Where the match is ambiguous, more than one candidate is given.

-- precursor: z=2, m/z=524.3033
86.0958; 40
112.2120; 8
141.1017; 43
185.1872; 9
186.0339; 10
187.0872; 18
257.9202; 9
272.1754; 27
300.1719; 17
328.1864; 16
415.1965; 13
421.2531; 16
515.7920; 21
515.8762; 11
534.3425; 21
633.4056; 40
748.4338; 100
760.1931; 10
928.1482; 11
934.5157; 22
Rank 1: LWDVLVFR (confidence 99%)
Modifications: none
Theoretical neutral mass: 1046.5913 Da
Error: +0.7 ppm
Measured neutral mass: 1046.592 Da
Peaks accounted for:
- 748.4338: y6
- 86.0958: immonium L/I
- 633.4056: y5
- 272.1754: a2
- 934.5157: y7
- 515.7920: prec-NH3 2+
- 534.3425: y4
- 300.1719: b2
- 328.1864: int DVL
- 421.2531: y3
- 415.1965: b3

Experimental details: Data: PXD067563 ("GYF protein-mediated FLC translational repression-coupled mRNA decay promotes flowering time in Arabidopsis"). Organism: Arabidopsis thaliana. Experimental condition: material: seedlings; time: 1 week old; genotype: gyf-1 complemented with pGYF1-GYF1-GFP; treatment: GFP-Trap pull-down; extract: GFP-Trap immunoprecipitate, on-bead digest. The protease here was trypsin. The measurements used Orbitrap Eclipse as the mass spectrometer and HCD for fragmentation.